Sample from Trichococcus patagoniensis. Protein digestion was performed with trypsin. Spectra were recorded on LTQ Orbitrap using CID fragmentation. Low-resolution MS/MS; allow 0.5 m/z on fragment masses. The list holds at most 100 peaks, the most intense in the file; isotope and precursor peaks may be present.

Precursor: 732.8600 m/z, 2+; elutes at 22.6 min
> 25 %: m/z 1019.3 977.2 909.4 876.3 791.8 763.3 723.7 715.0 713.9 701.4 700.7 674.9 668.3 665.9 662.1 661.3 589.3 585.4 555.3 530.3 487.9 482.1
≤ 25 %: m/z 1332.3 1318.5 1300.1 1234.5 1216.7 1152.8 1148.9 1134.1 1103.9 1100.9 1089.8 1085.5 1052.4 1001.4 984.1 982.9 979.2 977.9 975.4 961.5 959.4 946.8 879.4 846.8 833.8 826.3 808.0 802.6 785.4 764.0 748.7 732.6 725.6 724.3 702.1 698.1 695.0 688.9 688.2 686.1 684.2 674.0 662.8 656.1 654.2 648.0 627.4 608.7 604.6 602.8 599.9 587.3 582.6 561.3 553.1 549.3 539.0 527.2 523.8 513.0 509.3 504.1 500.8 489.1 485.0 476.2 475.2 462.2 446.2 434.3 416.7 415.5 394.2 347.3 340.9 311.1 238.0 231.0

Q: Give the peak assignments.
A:
* 977.2 = y(9)
* 763.3 = y(7)
* 876.3 = y(8)
* 487.9 = b(5)
* 723.7 = prec-18^2
* 662.1 = y(6)
* 1019.3 = b(10)
* 589.3 = b(6)
* 416.7 = b(4)
* 702.1 = b(7)
* 1001.4 = b(10)-18
* 231.0 = b(2)
* 959.4 = y(9)-18
* 1318.5 = b(13)
* 1234.5 = y(12)
* 446.2 = y(4)
* 785.4 = b(8)-18
* 684.2 = b(7)-18

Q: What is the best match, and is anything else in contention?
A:
#1 TEDAATITSEDALK [near certain, 99%]

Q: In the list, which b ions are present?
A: b2, b4, b5, b6, b7, b10 and b13.

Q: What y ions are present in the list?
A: y4, y6, y7, y8, y9 and y12.